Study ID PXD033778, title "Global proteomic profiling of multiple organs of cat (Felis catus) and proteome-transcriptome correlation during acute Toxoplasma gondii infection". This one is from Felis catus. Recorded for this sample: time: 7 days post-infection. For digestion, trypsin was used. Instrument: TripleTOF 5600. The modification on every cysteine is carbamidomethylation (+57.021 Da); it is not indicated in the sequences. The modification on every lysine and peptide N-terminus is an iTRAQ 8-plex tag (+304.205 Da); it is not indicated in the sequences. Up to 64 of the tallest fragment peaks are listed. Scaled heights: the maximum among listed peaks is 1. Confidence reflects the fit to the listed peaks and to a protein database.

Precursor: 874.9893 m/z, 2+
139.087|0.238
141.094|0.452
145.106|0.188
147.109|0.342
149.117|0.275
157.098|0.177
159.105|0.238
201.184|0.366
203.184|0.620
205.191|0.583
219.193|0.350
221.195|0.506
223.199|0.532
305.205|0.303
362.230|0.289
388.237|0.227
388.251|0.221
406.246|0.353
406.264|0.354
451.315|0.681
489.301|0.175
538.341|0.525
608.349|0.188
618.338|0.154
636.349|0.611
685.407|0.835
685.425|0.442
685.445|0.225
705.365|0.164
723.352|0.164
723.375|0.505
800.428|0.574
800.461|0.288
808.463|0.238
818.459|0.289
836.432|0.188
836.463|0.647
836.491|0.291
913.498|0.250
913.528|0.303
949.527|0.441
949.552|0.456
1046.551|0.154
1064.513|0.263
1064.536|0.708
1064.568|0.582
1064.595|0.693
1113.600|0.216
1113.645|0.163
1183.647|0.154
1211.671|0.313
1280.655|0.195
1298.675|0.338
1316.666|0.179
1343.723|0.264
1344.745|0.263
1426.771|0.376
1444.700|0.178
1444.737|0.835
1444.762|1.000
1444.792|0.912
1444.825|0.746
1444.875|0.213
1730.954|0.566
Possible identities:
1. TTESLIDFSK | 99%
Theoretical neutral mass: 1747.9817 Da | Bonds covered: 8 of 9 | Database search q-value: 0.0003 | Taxon: Felis catus
Ion assignments:
- y(1), 451.315
- y(2), 538.341
- y(3), 685.425
- y(4), 800.461
- y(5), 913.528
- y(7), 1113.645
- y(9), 1343.723
- b(1), 406.264
- b(3), 636.349
- b(4), 723.375
- b(5), 836.463
- b(6), 949.552
- b(7), 1064.568
- b(9), 1298.675
- b(2)-H2O, 489.301
- b(3)-H2O, 618.338
- b(4)-H2O, 705.365
- b(5)-H2O, 818.459
- b(7)-H2O, 1046.551
- b(9)-H2O, 1280.655
- a(3), 608.349